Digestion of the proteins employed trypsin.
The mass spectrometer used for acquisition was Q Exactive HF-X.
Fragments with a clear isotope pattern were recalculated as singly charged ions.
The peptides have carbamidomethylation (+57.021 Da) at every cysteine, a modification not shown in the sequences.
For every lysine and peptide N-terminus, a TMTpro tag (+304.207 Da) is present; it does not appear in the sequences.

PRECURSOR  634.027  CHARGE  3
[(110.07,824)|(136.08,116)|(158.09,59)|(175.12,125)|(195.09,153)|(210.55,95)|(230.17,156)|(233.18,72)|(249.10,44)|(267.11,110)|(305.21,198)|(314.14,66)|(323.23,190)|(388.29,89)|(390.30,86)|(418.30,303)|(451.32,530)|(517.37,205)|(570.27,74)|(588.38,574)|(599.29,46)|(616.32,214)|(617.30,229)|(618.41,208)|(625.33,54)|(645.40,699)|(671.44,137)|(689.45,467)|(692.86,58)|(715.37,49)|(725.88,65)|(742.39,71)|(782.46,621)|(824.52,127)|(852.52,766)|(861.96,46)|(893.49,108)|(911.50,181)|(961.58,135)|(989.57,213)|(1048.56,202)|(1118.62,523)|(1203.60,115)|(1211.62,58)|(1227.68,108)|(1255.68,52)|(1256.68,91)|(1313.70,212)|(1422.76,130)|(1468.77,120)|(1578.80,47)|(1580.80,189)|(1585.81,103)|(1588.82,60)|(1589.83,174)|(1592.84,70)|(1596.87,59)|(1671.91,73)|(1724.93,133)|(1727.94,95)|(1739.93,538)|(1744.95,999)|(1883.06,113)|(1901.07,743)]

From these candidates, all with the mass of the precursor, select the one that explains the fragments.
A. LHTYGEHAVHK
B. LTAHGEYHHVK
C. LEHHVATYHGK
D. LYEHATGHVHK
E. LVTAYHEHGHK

LVTAYHEHGHK, choice E.

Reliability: 0.99
Fragment ions: imm H = 110.07, b5 = 852.52, y3 = 645.40, y4 = 782.46, y2 = 588.38, y1 = 451.32, b7 = 1118.62, b4 = 689.45, b1 = 418.30, b6 = 989.57, b3 = 618.41, b2 = 517.37, y6 = 1048.56, cleaved tag = 305.21, y5 = 911.50, internal HG = 195.09, b4-H2O = 671.44, a6 = 961.58, a5 = 824.52, imm Y = 136.08, internal HE = 267.11, y5-H2O = 893.49, a8 = 1227.68, a1 = 390.30, y7 = 1211.62, b8 = 1255.68, internal HE-H2O = 249.10